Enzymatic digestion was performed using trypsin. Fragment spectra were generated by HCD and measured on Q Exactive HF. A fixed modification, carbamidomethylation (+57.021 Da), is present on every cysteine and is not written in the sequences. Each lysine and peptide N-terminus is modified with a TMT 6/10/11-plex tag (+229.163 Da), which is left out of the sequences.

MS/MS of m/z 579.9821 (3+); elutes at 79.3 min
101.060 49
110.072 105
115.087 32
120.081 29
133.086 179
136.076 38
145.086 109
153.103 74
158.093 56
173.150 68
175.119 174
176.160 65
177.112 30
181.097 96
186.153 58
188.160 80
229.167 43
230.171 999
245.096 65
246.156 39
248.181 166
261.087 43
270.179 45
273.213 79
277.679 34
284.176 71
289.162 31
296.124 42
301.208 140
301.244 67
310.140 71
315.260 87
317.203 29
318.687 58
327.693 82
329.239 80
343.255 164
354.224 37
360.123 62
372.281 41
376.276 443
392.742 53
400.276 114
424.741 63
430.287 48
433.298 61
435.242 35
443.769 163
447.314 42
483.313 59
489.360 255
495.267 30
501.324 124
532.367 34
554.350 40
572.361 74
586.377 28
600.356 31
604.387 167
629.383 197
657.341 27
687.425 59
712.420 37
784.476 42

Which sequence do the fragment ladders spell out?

Precursor m/z 579.9821, charge 3+, neutral mass 1736.924 Da.

y series read C-terminus first; origin at water plus a proton (19.018):
y1 376.276: +357.258 = K(+229.16)
y2 489.360: +113.084 = L/I
y3 604.387: +115.027 = D
End of the y ladder to MH+: 1133.54 = a gap of unknown composition

The b ladder begins at 1.007 (a proton) and is read from the N-terminus:
b1 301.208: +300.201 = A with the terminal +229.16
b2 400.276: +99.068 = V
b3 501.324: +101.048 = T
b4 572.361: +71.037 = A
b5 629.383: +57.022 = G

Between the cleavages of b 629.383 and y 604.387, by the precursor mass: 505.17 = a gap of unknown composition

What the steps support is AVTAG[505.17 Da]DLK; they leave the rest open. I and L are not distinguished.

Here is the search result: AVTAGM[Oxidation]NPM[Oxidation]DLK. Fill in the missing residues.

- M[Oxidation]NPM[Oxidation]: calculated 505.166, observed 505.17
Its calculated mass is 1736.921 Da, and the precursor gives 1736.924.

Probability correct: 0.99
Interpreted peaks: y1 376.276 | y2 489.360 | y3 604.387 | y5++ 424.741 | b1 301.208 | b2 400.276 | b3 501.324 | b4 572.361 | b5 629.383 | y3-H2O 586.377 | y4-CH4SO 687.425 | y5-CH4SO 784.476 | y5-CH4SO++ 392.742 | b3-H2O 483.313 | b4-H2O 554.350 | b6-CH4SO 712.420 | a1 273.213 | a2 372.281 | internal PM[Oxidation]D 360.123 | intact tag 230.171